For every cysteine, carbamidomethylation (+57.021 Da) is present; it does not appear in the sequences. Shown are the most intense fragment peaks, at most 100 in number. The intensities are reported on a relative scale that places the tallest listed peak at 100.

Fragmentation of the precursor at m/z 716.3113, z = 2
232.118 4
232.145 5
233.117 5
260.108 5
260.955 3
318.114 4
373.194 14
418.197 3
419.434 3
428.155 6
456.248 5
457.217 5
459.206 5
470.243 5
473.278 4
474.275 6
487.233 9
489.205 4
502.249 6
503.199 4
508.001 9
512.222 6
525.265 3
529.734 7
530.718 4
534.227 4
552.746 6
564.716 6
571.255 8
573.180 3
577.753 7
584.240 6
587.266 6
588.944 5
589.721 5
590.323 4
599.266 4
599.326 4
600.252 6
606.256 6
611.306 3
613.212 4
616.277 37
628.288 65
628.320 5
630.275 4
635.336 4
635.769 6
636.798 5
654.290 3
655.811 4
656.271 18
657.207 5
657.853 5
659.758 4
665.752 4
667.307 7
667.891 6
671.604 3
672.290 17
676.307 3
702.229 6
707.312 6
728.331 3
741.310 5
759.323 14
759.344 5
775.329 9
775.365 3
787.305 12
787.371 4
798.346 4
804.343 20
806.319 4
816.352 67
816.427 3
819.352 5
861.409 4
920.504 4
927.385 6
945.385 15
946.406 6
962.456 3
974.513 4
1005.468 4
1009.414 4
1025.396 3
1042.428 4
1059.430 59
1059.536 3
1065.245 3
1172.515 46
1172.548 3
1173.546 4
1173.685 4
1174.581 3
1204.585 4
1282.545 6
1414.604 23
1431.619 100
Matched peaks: 628.29 is y4; 759.32 is y5; 816.35 is y6; 945.39 is y7; 1059.43 is y8; 1172.52 is y9; 260.11 is b2; 373.19 is b3; 487.23 is b4; 616.28 is b5; 804.34 is b7; 927.39 is y7-H2O; 577.75 is y9-H2O^2; 656.27 is b6-NH3; 787.31 is b7-NH3; 707.31 is precursor-H2O^2; 1431.62 is precursor; 318.11 is internal EGM; 456.25 is internal VLNE
Match: CVLNEGMPIY(+79.97)R [99%]
Matched intensity: 56%
Backbone bonds with an ion: 6 of 10
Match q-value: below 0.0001
Protein's organism: Homo sapiens
Neutral mass: 1430.608 Da
Residues whose order the peaks leave open: C1-V2, P8-R11

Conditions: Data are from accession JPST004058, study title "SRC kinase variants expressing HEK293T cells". This one is from Homo sapiens. Sample conditions: strain: HEK293T; material: cell lysate; extract: TiO2 phosphopeptide enrichment. Protein digestion was performed with trypsin.